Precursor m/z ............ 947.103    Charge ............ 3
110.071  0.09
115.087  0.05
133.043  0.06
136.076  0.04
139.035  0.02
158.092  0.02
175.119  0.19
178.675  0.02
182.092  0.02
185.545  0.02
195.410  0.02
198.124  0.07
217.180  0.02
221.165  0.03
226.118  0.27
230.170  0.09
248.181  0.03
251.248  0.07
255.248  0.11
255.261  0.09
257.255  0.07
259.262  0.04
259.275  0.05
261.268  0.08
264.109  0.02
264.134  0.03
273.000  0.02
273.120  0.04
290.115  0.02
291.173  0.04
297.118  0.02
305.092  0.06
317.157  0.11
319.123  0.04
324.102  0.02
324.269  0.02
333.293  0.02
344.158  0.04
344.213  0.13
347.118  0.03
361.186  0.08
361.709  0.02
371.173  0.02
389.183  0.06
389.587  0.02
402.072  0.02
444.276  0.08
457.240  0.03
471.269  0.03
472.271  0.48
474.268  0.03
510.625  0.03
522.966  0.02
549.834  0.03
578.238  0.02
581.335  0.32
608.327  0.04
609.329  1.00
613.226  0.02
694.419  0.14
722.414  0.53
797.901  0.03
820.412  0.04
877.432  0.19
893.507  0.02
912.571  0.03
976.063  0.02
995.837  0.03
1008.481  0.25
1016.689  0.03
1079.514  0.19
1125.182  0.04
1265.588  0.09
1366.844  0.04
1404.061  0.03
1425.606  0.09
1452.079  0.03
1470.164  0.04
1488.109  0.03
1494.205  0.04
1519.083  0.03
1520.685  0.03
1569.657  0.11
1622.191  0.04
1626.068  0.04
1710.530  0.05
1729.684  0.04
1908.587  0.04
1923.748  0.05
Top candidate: [+229.1629]-NQHIPQYC[+57.0215]GSC[+57.0215]WAMGSTSALADR
Conf.: very strong
Calculated mass: 2838.2839 Da | Explained intensity: 71% | Bond coverage: 15 of 22 | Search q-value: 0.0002 | Order taken from the database: P5-Y7, G9-S10, S16-A19, A21-D22
Labelled peaks: 175.119 [y1 +R], 361.186 [y3 +AD], 474.268 [y4 +L], 820.412 [y8], 877.432 [y9 +G], 1008.481 [y10 +M], 1079.514 [y11 +A], 1265.588 [y12 +W], 1425.606 [y13 +C[+57.0215]], 1569.657 [y15 +GS], 1729.684 [y16 +C[+57.0215]], 344.213 [b1 +[+229.1629]-N], 472.271 [b2 +Q], 609.329 [b3 +H], 722.414 [b4 +I], 361.709 [b4^2+], 158.092 [y1-17], 273.120 [y2-17], 344.158 [y3-17], 457.240 [y4-17], 444.276 [a2], 581.335 [a3], 694.419 [a4], 198.124 [int PQ-28], 226.118 [int PQ], 305.092 [int C[+57.0215]GS], 319.123 [int C[+57.0215]W-28], 324.102 [int YC[+57.0215]], 347.118 [int C[+57.0215]W], 389.183 [int PQY], 110.071 [H immonium], 133.043 [C(cam) immonium], 136.076 [Y immonium], 230.170 [whole tag]

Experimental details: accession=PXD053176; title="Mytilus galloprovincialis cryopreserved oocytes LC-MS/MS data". This one is from Mytilus galloprovincialis. Sample conditions: material: oocytes; multiplexed conditions: seawater control, DMSO 1.5 M, ethylene glycol 1.5 M, each cryoprotectant with flash freezing or monitored slow freezing; fraction: 7. For digestion, trypsin was used. The mass spectrometer was LTQ Orbitrap Elite.